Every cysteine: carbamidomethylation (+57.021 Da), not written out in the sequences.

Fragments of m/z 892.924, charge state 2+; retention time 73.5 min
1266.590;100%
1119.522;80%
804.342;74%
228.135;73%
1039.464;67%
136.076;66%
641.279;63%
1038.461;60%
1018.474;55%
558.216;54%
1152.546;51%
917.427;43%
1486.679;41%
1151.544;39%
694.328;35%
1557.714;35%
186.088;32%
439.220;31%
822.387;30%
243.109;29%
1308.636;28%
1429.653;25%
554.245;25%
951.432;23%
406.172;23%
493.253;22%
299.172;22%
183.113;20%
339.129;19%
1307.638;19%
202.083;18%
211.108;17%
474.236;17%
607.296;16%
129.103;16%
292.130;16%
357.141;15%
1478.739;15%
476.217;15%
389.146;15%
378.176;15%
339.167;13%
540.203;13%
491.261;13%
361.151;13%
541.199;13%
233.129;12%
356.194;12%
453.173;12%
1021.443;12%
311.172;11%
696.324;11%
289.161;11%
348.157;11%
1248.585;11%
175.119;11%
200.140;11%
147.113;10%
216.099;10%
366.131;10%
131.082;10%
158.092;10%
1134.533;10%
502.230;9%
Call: INAGYFTTLYSDYEK
Match probability: 99%
PTMs: none | Intensity explained: 55% | Protein match: Outer membrane protein transport protein (Ompp1/fadl/todx) (PBR_1255, D8DTK4) | Residues: 381-395 | Residues the ladder does not order: I1-N2, Y13-E14
What each peak is: y1-H2O (129.103), imm Y (136.076), y1 (147.113), int NA-CO (158.092), int NA (186.088), a2 (200.140), b2-NH3 (211.108), b2 (228.135), int NAG (243.109), int AGY (292.130), b3 (299.172), b4-NH3 (339.167), b4 (356.194), int YSD (366.131), int NAGY (406.172), y3 (439.220), b5-NH3 (502.230), y4 (554.245), y5 (641.279), y6 (804.342), y7 (917.427), y8 (1018.474), y9 (1119.522), y10-H2O (1248.585), y10 (1266.590), y11 (1429.653), y12 (1486.679), y13 (1557.714)

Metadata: The analysed material came from Segatella baroniae B14. Enzymatic digestion was performed using trypsin. Fragment spectra were generated by HCD and measured on Q Exactive HF.